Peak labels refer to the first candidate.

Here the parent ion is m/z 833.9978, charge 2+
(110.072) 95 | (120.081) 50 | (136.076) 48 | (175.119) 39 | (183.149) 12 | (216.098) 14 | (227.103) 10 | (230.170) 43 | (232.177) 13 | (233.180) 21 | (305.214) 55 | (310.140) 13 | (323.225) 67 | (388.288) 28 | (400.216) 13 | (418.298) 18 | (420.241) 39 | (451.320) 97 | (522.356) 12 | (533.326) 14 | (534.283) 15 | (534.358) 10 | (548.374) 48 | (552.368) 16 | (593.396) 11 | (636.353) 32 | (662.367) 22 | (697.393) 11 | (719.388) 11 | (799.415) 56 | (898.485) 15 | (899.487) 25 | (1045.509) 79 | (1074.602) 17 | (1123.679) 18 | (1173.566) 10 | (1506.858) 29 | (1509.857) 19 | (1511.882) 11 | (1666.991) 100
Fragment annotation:
- 451.320: y1
- 522.356: y2
- 593.396: y3
- 420.241: b1
- 533.326: b2
- 662.367: b3
- 719.388: b4
- 1074.602: b7
- 1666.991: prec
- 305.214: whole tag
Peptide matches:
1. (+304.21)-DIEGLLEAAK(+304.21) [confident, 99%]
Modified residues: a TMTpro tag on the N-terminus and a TMTpro tag on K10 | Chemical formula: C62[13C]14H129N13[15N]4O23 | Mass error: +0.7 ppm | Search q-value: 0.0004 | Protein: Cytosolic phospholipase A2 gamma-like (LOC103061651, A0A9F2RD74) | Taxon: Python bivittatus

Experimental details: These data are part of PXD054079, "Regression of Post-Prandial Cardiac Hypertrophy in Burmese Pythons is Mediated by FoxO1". The sample under study is from Python bivittatus. Sample details: material: heart ventricle tissue; mixed: pooled feeding timepoints (TMT multiplex). The digesting enzyme was trypsin. Recorded on Q Exactive HF-X. Fragments with a clear isotope pattern were recalculated as singly charged ions.